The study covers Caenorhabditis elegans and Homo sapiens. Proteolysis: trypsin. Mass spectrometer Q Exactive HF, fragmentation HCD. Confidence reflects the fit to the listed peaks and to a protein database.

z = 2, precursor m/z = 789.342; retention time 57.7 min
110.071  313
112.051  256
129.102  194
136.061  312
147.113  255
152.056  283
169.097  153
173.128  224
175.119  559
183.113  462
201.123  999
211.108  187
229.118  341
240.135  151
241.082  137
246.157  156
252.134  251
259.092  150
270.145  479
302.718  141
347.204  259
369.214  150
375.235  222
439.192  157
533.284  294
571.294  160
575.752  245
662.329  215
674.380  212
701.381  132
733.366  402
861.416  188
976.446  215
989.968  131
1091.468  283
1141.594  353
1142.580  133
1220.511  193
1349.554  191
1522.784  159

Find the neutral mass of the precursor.
Computed: 1576.669 Da. Method: (m/z − 1.00728) × 2.

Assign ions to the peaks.
  175.119 y1
  201.123 a2
  211.108 b2-H2O
  229.118 b2
  241.082 internal EE-H2O
  246.157 y2
  259.092 internal EE
  347.204 y3
  533.284 y4
  662.329 y5
  733.366 y6
  861.416 y7
  976.446 y8
  1091.468 y9
  1220.511 y10
  1349.554 y11

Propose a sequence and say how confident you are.
EVEEDDQAEWTAR
Posterior probability: 99%